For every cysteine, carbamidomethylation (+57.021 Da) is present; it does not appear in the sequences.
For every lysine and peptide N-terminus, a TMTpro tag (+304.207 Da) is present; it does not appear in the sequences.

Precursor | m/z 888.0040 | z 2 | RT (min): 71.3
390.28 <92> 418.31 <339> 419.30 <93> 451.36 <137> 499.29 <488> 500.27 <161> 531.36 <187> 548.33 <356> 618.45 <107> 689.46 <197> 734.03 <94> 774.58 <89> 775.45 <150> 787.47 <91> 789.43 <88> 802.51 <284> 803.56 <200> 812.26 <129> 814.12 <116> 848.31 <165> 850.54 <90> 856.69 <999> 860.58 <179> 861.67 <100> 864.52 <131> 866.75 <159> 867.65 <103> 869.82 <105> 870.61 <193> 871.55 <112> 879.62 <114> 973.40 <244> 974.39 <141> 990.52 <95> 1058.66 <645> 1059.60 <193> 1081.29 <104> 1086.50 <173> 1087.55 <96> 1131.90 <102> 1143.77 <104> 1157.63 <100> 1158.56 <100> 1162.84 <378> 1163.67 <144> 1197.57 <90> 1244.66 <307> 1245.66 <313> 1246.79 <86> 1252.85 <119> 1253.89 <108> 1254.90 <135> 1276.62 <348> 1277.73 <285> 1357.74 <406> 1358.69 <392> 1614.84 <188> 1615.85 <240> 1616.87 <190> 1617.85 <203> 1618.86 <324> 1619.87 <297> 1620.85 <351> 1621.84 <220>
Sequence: IISALSGGSADLGGPR - fairly confident
Elemental formula: C70[13C]7H132N20[15N]2O25 | Matched intensity: 35% | Bond coverage: 6 of 15 | Observed mass: 1773.993 Da
Peak labels: 390.28: a1, 418.31: b1, 419.30: b1 iso1, 499.29: y5, 500.27: y5 iso1, 531.36: b2, 618.45: b3, 689.46: b4, 774.58: a5, 802.51: b5, 973.40: y11, 974.39: y11 iso1, 1086.50: y12, 1087.55: y12 iso1, 1143.77: b10-18, 1157.63: y13, 1244.66: y14, 1276.62: b11, 1277.73: b11 iso1, 1357.74: y15, 1358.69: y15 iso1

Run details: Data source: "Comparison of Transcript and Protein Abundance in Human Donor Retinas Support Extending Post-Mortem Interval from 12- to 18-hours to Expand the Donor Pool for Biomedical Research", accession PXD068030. Biological source: Homo sapiens. Conditions of this sample: material: retina (macular punch inferior to fovea); mixed in multiplex: post-mortem interval 12 h and 18 h, 7 donors; fraction: high pH fraction 32% acetonitrile. Peptides were generated by digestion with trypsin. The spectra come from Orbitrap Eclipse, and fragmentation was by CID. Low-resolution MS/MS; allow 0.5 m/z on fragment masses.